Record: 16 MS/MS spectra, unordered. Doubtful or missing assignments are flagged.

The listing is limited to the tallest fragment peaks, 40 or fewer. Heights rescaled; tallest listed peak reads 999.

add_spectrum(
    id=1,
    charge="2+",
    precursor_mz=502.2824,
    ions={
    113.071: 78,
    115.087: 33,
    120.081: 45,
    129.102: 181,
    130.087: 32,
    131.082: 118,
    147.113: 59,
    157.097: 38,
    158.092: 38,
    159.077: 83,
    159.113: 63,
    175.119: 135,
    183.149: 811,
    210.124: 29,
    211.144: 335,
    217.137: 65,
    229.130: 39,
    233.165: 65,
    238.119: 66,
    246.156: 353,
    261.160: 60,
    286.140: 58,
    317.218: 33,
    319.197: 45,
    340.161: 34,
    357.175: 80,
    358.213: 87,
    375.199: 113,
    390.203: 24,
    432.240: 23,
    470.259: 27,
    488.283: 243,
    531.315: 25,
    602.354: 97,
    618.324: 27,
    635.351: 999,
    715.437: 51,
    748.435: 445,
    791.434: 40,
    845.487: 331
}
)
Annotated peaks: y1 +R at 175.12, y2 +A at 246.16, y3 +E at 375.20, y4 +I at 488.28, y5 +F at 635.35, y6 +L at 748.44, y7 +P at 845.49, b2 +GT at 159.08, y1-NH3 at 158.09, y2-NH3 at 229.13, y5-NH3 at 618.32, b3-H2O at 238.12, a2 at 131.08, PL-CO internal at 183.15, PL internal at 211.14, LF-CO internal at 233.17, LF internal at 261.16, PLF internal at 358.21, FIE internal at 390.20, imm F at 120.08
What it could be: {"GTPLFIEAR": "high, 99%"}

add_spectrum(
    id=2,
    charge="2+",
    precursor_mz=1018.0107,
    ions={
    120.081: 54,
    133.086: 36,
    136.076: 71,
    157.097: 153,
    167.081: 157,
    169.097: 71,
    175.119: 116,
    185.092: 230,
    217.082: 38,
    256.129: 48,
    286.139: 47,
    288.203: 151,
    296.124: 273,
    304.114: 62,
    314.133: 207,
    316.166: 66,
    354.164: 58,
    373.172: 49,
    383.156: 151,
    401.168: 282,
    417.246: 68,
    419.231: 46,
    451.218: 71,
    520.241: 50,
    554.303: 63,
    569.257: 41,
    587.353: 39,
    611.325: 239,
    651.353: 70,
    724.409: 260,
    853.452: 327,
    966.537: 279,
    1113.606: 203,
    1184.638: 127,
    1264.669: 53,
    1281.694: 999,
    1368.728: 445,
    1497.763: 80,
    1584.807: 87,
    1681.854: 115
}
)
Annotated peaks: y1 +R at 175.12, y2 +L at 288.20, y3 +E at 417.25, y4 +H at 554.30, y5 +G at 611.33, y6 +L at 724.41, y7 +E at 853.45, y8 +I at 966.54, y9 +F at 1113.61, y10 +A at 1184.64, y11 +P at 1281.69, y12 +S at 1368.73, y13 +E at 1497.76, y14 +S at 1584.81, y15 +P at 1681.85, b3 +[-17.0265]-QEL at 354.16, b4 +P at 451.22, y11-NH3 at 1264.67, b5-H2O at 520.24, PS-CO internal at 157.10, PS-H2O internal at 167.08, PA internal at 169.10, PS internal at 185.09, SE internal at 217.08, SPA internal at 256.13, PSE-H2O internal at 296.12, SES internal at 304.11, PSE internal at 314.13, PAF internal at 316.17, PSES internal at 401.17, PSESPA internal at 569.26, imm F at 120.08
What it could be: {"[-17.0265]-QELPSESPAFIELGHELR": "high, 99%"}

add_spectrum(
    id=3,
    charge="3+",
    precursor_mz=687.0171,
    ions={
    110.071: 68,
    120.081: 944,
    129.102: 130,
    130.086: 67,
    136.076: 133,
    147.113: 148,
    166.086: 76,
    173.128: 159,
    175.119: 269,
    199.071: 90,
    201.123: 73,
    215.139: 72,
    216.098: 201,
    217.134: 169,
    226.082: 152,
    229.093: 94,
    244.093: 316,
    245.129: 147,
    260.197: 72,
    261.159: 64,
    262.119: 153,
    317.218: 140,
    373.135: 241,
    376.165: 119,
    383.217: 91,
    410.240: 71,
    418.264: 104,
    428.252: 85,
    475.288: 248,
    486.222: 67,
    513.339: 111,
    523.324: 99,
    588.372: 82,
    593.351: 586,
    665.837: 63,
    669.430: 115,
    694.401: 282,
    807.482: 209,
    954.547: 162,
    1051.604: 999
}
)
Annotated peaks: y1 +R at 175.12, y3 +AH at 383.22, y5 +PL at 593.35, y6 +T at 694.40, y7 +L at 807.48, y8 +F at 954.55, y9 +P at 1051.60, b2 +NE at 244.09, b3 +E at 373.14, b4 +L at 486.22, b2-H2O at 226.08, a2 at 216.10, LT internal at 215.14, FP-CO internal at 217.13, NN internal at 229.09, FP internal at 245.13, LF internal at 261.16, FN internal at 262.12, imm H at 110.07, imm F at 120.08
What it could be: {"NEELFNNFPFLTPLAHR": "high, 99%"}

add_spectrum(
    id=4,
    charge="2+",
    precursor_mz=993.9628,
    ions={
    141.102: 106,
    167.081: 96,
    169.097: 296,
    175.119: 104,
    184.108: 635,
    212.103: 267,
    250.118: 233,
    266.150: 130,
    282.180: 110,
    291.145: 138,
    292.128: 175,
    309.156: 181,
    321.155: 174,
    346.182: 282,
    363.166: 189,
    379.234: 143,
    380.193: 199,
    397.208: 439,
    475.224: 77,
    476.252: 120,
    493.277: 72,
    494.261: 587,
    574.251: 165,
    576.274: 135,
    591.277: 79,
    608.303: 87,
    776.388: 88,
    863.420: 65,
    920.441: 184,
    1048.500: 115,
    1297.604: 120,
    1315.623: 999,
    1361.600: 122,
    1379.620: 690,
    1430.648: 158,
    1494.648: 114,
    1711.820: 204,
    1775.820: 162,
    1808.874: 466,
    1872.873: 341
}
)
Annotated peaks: y1 +R at 175.12, y3 +GN at 346.18, y4 +E at 475.22, y5 +T at 576.27, y7 +SL at 776.39, y8 +S at 863.42, y9 +G at 920.44, y10 +Q at 1048.50, y13 +PSM[+15.9949] at 1379.62, y14 +D at 1494.65, y17 +PAL at 1775.82, y18 +P at 1872.87, b2 +NP at 212.10, b3 +P at 309.16, b4 +A at 380.19, b5 +L at 493.28, b6 +D at 608.30, y13-CH4SO at 1315.62, y13-H2O at 1361.60, y14-CH4SO at 1430.65, y17-CH4SO at 1711.82, y18-CH4SO at 1808.87, b3-H2O at 291.15, b3-NH3 at 292.13, b4-NH3 at 363.17, b5-NH3 at 476.25, b6-NH3 at 591.28, a2 at 184.11, PA-CO internal at 141.10, PA internal at 169.10, PPA internal at 266.15, PAL internal at 282.18, PPAL internal at 379.23, PALD internal at 397.21, PPALD internal at 494.26
What it could be: {"NPPALDPSM[+15.9949]QGSSLTEGNR": "high, 99%"}

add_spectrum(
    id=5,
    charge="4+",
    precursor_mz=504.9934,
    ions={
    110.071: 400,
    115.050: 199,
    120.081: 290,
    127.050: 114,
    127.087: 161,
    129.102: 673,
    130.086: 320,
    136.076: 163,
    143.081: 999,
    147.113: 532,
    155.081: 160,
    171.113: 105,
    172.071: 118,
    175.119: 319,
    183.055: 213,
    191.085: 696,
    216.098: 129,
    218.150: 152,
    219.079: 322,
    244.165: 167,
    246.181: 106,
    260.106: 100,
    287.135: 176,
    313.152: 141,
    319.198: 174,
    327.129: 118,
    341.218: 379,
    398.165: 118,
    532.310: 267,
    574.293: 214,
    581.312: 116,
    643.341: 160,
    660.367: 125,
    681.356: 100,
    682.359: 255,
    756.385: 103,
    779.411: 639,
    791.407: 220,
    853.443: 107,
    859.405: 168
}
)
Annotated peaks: y1 +K at 147.11, y1-H2O at 129.10, y1-NH3 at 130.09, imm H at 110.07
What it could be: {"IHAEHVAEGDGAAGPGVAAC[+57.0215]K": "low, 60%", "TNPM[+15.9949]LSYSTNQNQINFK selected as M+1": "very low, 5%"}
The fragments do not clearly separate these candidates.

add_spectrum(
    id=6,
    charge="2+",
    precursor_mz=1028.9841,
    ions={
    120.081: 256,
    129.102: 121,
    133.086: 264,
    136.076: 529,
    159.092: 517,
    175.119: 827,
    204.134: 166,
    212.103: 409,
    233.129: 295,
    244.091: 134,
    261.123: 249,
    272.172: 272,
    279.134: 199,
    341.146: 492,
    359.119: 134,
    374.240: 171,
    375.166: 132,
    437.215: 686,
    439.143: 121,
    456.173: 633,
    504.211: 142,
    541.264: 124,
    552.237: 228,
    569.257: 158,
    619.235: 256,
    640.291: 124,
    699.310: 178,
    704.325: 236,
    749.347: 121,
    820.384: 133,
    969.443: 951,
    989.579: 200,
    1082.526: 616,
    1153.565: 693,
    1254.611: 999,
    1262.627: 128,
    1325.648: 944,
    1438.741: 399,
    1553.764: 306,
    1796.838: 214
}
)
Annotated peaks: y1 +R at 175.12, y3 +FD at 437.22, y4 +D at 552.24, y5 +F at 699.31, y8 +GNV at 969.44, y9 +I at 1082.53, y10 +A at 1153.57, y11 +T at 1254.61, y12 +A at 1325.65, y13 +L at 1438.74, y14 +D at 1553.76, y16 +NE at 1796.84, b2 +YP at 261.12, b3 +N at 375.17, b4 +E at 504.21, b5 +D at 619.24, a2 at 233.13, PN internal at 212.10, NE internal at 244.09, PNE internal at 341.15, NED internal at 359.12, PNED internal at 456.17, PNEDL internal at 569.26, PNEDLA internal at 640.29, imm F at 120.08, imm Y at 136.08
What it could be: {"YPNEDLATAIGNVFDFDR": "high, 99%"}

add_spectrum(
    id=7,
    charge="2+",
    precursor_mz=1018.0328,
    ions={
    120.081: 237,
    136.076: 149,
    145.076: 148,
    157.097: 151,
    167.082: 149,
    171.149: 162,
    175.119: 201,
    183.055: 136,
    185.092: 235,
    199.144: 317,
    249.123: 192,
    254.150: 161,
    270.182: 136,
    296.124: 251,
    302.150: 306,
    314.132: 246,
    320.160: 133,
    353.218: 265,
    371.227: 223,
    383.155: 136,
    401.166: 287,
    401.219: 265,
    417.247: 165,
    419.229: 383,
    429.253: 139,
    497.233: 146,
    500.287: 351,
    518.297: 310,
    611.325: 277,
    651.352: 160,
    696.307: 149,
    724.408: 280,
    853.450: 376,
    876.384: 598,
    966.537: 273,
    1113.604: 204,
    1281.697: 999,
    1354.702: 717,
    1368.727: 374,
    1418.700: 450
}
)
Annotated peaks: y5 at 696.31, y12 at 1418.70, b2 +VV at 199.14, b3 +A at 270.18, b4 +T at 371.23, b5 +F at 518.30, b11 at 1113.60, y12-CH4SO at 1354.70, b4-H2O at 353.22, b5-H2O at 500.29, a2 at 171.15, ATF-H2O internal at 302.15, ATF internal at 320.16, VATF internal at 419.23, PVQGD internal at 497.23, imm F at 120.08
What it could be: {"VVATFVPVQGDLLELM[+15.9949]C[+57.0215]K": "fairly high, 90%"}

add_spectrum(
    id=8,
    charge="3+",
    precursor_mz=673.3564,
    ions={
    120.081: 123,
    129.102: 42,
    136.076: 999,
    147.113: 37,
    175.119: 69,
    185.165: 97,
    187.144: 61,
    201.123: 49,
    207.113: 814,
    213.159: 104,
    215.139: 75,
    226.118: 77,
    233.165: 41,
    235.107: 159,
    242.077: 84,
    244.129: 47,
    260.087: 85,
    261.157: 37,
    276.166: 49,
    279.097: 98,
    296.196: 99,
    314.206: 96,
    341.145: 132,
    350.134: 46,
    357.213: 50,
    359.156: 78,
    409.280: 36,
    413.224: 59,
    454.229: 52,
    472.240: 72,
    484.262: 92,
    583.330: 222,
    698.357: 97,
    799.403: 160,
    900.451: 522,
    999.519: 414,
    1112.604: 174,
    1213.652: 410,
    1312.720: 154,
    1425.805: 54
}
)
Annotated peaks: y1 +R at 175.12, y2 +T at 276.17, y3 +H at 413.22, y4 +A at 484.26, y5 +V at 583.33, y6 +D at 698.36, y7 +T at 799.40, y8 +T at 900.45, y9 +V at 999.52, y10 +L at 1112.60, y11 +T at 1213.65, y12 +V at 1312.72, y13 +L at 1425.81, b2 +AY at 235.11, b3 +D at 350.13, VL-CO internal at 185.17, TL-CO internal at 187.14, VT internal at 201.12, VL internal at 213.16, TL internal at 215.14, GSV-H2O internal at 226.12, DGS-H2O internal at 242.08, GSV internal at 244.13, DGS internal at 260.09, YD internal at 279.10, LVT-H2O internal at 296.20, LVT internal at 314.21, GSVL internal at 357.21, DGSV internal at 359.16, imm Y at 136.08
What it could be: {"AYDGSVLVTLVTTDVAHTR": "high, 99%"}

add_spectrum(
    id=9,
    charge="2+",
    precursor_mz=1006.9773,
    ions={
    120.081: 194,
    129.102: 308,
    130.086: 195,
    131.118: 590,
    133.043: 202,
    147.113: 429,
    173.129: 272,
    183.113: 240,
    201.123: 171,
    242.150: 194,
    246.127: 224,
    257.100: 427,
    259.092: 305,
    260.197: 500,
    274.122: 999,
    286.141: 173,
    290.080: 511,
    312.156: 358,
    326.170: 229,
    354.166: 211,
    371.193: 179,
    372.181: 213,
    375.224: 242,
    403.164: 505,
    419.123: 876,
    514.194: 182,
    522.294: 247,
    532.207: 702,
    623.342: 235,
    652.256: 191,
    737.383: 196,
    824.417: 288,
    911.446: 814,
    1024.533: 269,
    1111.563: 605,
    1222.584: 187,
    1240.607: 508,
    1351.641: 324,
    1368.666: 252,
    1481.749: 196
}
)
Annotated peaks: y1 +K at 147.11, y2 +I at 260.20, y3 +D at 375.22, y4 +F at 522.29, y5 +T at 623.34, y6 +N at 737.38, y7 +S at 824.42, y8 +S at 911.45, y9 +I at 1024.53, y10 +S at 1111.56, y11 +E at 1240.61, y12 +Q at 1368.67, y13 +L at 1481.75, b2 +LC[+57.0215] at 274.12, b3 +E at 403.16, b4 +E at 532.21, y1-H2O at 129.10, y1-NH3 at 130.09, y12-NH3 at 1351.64, b4-H2O at 514.19, a2 at 246.13, SI-CO internal at 173.13, SI-H2O internal at 183.11, SI internal at 201.12, LQ internal at 242.15, EE internal at 259.09, C[+57.0215]E internal at 290.08, ELQ internal at 371.19, C[+57.0215]EE internal at 419.12, imm F at 120.08, imm C(cam) at 133.04
What it could be: {"LC[+57.0215]EELQESISSNTFDIK": "high, 99%"}

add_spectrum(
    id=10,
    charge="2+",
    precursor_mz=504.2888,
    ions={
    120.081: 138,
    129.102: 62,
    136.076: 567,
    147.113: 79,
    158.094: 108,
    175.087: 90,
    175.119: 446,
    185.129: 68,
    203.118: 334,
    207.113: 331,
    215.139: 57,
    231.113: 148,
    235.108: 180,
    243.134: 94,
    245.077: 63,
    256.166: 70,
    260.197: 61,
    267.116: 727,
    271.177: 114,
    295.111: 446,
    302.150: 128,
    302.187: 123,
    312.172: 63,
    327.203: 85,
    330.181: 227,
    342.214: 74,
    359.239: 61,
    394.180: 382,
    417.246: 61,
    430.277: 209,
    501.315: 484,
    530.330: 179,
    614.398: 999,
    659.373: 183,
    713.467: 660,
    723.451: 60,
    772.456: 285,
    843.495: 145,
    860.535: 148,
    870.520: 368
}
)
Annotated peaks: y1 +R at 175.12, y3 +AL at 359.24, y4 +A at 430.28, y5 +A at 501.32, y6 +L at 614.40, y7 +V at 713.47, y8 +F at 860.54, b2 +M[+15.9949]F at 295.11, b3 +V at 394.18, y1-NH3 at 158.09, y2-NH3 at 271.18, y3-NH3 at 342.21, b2-CH4SO at 231.11, b3-CH4SO at 330.18, a2 at 267.12, LA internal at 185.13, LAA internal at 256.17, LAAA internal at 327.20, imm F at 120.08
What it could be: {"M[+15.9949]FVLAAALR": "high, 99%"}

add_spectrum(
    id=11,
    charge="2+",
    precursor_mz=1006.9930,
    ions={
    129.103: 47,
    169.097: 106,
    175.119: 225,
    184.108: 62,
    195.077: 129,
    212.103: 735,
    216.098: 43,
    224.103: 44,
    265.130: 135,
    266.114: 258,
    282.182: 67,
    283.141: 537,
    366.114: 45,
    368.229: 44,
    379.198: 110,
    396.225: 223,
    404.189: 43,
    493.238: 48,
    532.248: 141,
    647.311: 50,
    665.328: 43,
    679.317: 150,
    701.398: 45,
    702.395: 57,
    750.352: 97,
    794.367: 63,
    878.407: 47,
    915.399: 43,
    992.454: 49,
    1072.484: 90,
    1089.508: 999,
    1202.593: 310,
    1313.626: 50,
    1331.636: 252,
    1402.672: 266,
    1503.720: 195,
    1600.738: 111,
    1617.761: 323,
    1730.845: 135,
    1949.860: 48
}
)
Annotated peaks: y1 +R at 175.12, y3 +ND at 404.19, y5 +GA at 532.25, y6 +F at 679.32, y7 +A at 750.35, y8 +Q at 878.41, y9 +N at 992.45, y10 +P at 1089.51, y11 +L at 1202.59, y12 +E at 1331.64, y13 +A at 1402.67, y14 +T at 1503.72, y15 +N at 1617.76, y16 +L at 1730.85, b2 +NP at 212.10, b3 +A at 283.14, b4 +L at 396.23, y10-NH3 at 1072.48, y12-H2O at 1313.63, y15-NH3 at 1600.74, b2-NH3 at 195.08, b3-H2O at 265.13, b3-NH3 at 266.11, b4-NH3 at 379.20, b5-NH3 at 493.24, b7-NH3 at 665.33, b8-NH3 at 794.37, a2 at 184.11, a4 at 368.23, PA internal at 169.10, NT internal at 216.10, PAL internal at 282.18
What it could be: {"NPALNTAELPNQAFGANDR": "high, 99%"}

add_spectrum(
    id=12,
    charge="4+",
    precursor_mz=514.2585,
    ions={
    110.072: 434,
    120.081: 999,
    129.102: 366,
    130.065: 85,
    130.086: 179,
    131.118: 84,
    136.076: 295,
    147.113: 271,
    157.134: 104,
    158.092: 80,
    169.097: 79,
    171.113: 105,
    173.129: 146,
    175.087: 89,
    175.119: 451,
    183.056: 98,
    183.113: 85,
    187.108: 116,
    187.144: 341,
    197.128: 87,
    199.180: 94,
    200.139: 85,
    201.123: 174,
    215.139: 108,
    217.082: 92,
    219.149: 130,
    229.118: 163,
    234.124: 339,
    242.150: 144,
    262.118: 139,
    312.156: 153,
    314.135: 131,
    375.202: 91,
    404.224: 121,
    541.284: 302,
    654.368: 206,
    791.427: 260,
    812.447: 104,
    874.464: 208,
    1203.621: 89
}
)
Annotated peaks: y1 +R at 175.12, y3 +TQ at 404.22, y4 +H at 541.28, y5 +L at 654.37, y6 +H at 791.43, b2 +NF at 262.12, b3 +L at 375.20, y1-NH3 at 158.09, y7-CH4SO at 874.46, y10-CH4SO at 1203.62, a2 at 234.12, TV-CO internal at 173.13, TV-H2O internal at 183.11, VP internal at 197.13, TV internal at 201.12, DT internal at 217.08, LD internal at 229.12, PTD internal at 314.14, imm H at 110.07, imm F at 120.08
What it could be: {"NFLDTVPTDIM[+15.9949]HLHTQR": "fairly high, 90%"}

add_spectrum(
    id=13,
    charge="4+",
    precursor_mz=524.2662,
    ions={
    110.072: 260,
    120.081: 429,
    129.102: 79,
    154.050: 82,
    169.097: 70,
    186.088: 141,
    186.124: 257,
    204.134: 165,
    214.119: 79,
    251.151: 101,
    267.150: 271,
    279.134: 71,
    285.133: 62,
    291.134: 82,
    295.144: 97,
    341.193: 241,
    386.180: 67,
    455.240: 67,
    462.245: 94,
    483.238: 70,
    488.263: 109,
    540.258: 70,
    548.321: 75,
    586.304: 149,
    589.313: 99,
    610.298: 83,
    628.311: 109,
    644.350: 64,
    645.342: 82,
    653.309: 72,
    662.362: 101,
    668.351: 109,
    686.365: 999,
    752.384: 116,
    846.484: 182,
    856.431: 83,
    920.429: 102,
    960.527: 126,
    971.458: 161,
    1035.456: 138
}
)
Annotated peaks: y2 +GK at 204.13, y3 +H at 341.19, y4 +F at 488.26, y5 +T at 589.31, y6 +P at 686.37, y8 +SM[+15.9949] at 920.43, y9 +D at 1035.46, b4 at 462.25, b6 +LS at 662.36, b8 +LA at 846.48, b9 +N at 960.53, y1-H2O at 129.10, y2-H2O at 186.12, y6-H2O at 668.35, y8-CH4SO at 856.43, y9-CH4SO at 971.46, b6-H2O at 644.35, b6-NH3 at 645.34, AN internal at 186.09, NV internal at 214.12, LH internal at 251.15, FH internal at 285.13, TFH internal at 386.18, PTFH internal at 483.24, PTFHG internal at 540.26, PLHLS internal at 548.32, imm H at 110.07, imm F at 120.08
What it could be: {"NPLHLSLANVDSM[+15.9949]PTFHGK": "high, 99%"}

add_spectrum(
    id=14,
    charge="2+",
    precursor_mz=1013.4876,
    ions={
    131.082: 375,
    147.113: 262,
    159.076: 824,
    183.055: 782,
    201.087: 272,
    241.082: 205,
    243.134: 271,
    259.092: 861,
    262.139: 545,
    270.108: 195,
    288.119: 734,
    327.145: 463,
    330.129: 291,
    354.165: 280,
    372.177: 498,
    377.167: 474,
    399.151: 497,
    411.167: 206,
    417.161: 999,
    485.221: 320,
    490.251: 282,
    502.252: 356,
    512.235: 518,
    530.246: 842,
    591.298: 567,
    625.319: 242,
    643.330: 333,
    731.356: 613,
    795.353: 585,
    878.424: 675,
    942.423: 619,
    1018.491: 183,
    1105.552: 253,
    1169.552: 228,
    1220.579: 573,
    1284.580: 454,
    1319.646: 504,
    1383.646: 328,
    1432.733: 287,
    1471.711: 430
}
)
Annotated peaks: y1 +K at 147.11, y2 +D at 262.14, y3 +D at 377.17, y4 +L at 490.25, y5 +T at 591.30, y7 +GM[+15.9949] at 795.35, y8 +F at 942.42, y10 +NI at 1169.55, y11 +D at 1284.58, y12 +V at 1383.65, b2 +SA at 159.08, b3 +E at 288.12, b4 +E at 417.16, b5 +L at 530.25, b6 +L at 643.33, y7-CH4SO at 731.36, y8-CH4SO at 878.42, y10-CH4SO at 1105.55, y11-CH4SO at 1220.58, y12-CH4SO at 1319.65, y13-CH4SO at 1432.73, b3-H2O at 270.11, b4-H2O at 399.15, b5-H2O at 512.24, b6-H2O at 625.32, a2 at 131.08, a5 at 502.25, AE internal at 201.09, EE-H2O internal at 241.08, EL internal at 243.13, EE internal at 259.09, AEE internal at 330.13, EEL-H2O internal at 354.17, EEL internal at 372.18
What it could be: {"SAEELLVDNIFGM[+15.9949]TLDDK": "high, 99%"}

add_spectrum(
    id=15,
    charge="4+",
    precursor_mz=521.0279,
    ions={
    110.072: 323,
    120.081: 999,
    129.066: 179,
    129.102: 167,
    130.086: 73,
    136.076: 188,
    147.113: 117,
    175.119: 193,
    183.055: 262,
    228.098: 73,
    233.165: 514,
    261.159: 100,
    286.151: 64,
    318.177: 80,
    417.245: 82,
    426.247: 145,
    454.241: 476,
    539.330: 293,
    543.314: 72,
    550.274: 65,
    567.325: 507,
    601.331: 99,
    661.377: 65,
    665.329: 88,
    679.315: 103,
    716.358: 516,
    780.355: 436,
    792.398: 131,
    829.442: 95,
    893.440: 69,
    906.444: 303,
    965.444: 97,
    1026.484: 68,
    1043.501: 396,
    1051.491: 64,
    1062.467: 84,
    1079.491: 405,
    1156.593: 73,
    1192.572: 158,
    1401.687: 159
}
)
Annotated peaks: y1 +R at 175.12, y4 +NNF at 550.27, y5 +E at 679.32, y6 +I at 792.40, y7 +N at 906.44, y8 +H at 1043.50, y9 +L at 1156.59, y12 +SSA at 1401.69, b2 +RE at 286.15, b4 +PA at 454.24, b5 +I at 567.33, y8-NH3 at 1026.48, a4 at 426.25, a5 at 539.33, imm H at 110.07, imm F at 120.08
What it could be: {"REPAILSSALHNIENNFR": "high, 99%"}

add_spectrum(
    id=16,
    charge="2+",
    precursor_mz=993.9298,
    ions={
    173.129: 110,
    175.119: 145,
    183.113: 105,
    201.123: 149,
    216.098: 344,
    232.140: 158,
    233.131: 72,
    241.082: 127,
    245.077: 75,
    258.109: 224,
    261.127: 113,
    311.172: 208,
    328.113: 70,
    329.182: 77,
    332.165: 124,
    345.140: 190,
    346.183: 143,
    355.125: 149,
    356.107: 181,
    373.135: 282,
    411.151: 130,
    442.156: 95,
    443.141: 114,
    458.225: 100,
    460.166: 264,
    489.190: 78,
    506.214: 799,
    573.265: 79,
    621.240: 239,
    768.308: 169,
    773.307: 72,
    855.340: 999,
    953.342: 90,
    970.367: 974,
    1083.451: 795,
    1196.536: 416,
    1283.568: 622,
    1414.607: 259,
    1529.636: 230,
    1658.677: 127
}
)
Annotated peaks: y1 +R at 175.12, y2 +G at 232.14, y3 +N at 346.18, y4 +C[+57.0215] at 506.21, y5 +D at 621.24, y6 +F at 768.31, y7 +S at 855.34, y8 +D at 970.37, y9 +I at 1083.45, y10 +L at 1196.54, y11 +S at 1283.57, y12 +M at 1414.61, y13 +D at 1529.64, y14 +E at 1658.68, b2 +LS at 201.12, b3 +Q at 329.18, b4 +E at 458.23, y4-NH3 at 489.19, y8-NH3 at 953.34, b2-H2O at 183.11, b3-H2O at 311.17, b7-H2O at 773.31, a2 at 173.13, SQ internal at 216.10, ED internal at 245.08, QE internal at 258.11, MSL internal at 332.17, SQE internal at 345.14, QED-H2O internal at 355.13, QED internal at 373.14, SQED internal at 460.17
What it could be: {"LSQEDMSLIDSFDC[+57.0215]NGR": "high, 99%"}

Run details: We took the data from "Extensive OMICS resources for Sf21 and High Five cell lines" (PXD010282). Organisms in this study: Spodoptera frugiperda and Trichoplusia ni. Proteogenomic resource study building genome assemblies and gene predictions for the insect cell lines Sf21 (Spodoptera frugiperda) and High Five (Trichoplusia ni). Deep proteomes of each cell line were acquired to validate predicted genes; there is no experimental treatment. Digestion protease: trypsin. These are deconvoluted peaks, so an ion of higher charge, the precursor included, can appear at its 1+ m/z.